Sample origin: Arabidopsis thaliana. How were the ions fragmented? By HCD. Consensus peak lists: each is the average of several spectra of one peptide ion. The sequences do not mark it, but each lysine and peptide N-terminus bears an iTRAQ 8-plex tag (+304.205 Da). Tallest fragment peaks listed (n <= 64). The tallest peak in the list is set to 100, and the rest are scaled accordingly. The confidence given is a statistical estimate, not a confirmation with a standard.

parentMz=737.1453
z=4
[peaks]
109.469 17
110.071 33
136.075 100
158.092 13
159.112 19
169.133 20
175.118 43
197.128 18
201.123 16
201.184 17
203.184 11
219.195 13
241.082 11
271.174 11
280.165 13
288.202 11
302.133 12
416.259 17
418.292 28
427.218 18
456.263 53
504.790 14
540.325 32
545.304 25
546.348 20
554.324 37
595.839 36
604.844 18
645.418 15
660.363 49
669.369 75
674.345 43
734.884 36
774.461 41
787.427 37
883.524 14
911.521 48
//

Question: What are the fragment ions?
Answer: 175.12 [y1 +R], 288.20 [y2 +I], 416.26 [y3 +Q], 545.30 [y4 +E], 674.35 [y5 +E], 787.43 [y6 +I], 418.29 [b1 +I], 546.35 [b2 +Q], 645.42 [b3 +V], 774.46 [b4 +E], 911.52 [b5 +H], 456.26 [b5^2+], 504.79 [b6^2+ +P], 554.32 [b7^2+ +V], 604.84 [b8^2+ +T], 669.37 [b9^2+ +E], 734.88 [b10^2+ +M], 158.09 [y1-NH3], 271.17 [y2-NH3], 595.84 [b8-H2O^2+], 660.36 [b9-H2O^2+], 883.52 [a5], 169.13 [int(PV-CO)], 197.13 [int(PV)], 201.12 [int(VT)], 302.13 [int(SVD)], 427.22 [int(PVTE)], 110.07 [H immonium], 136.08 [Y immonium]

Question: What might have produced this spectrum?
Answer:
- IQVEHPVTEMIYSVDLIEEQIR: 99%

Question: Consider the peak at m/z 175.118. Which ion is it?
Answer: It is y1 at m/z 175.118: the last residue (R), charge 1+.